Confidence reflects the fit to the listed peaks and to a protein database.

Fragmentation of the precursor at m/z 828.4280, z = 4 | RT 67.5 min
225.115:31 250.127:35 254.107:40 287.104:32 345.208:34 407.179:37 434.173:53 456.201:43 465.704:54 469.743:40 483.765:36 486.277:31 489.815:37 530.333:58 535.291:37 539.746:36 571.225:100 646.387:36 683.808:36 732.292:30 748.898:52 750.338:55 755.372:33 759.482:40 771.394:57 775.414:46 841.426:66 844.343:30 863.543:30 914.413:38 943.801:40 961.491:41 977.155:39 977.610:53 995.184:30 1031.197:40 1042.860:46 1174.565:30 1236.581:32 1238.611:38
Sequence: DGNFHPSPLM[Oxidation]GGFGMKHPPPQILIKNTPVPA
Est. probability: 30%
Other candidates: DGNFHPSPLMGGFGM[Oxidation]KHPPPQILIKNTPVPA (25%); another sequence or form (45%)
Measured neutral mass: 3309.683 Da
Peak labels, assuming the first: 287.104: b3, 434.173: b4, 571.225: b5, 1236.581: b23(2+)

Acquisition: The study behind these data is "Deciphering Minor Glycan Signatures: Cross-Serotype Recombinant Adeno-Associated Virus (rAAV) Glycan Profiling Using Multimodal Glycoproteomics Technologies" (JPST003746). Sample details: organism: adeno-associated virus (recombinant vector); strain: AAV serotype 9; material: purified recombinant AAV vector preparation. enzyme=Asp-N. The instrument in this experiment was timsTOF fleX MALDI-2.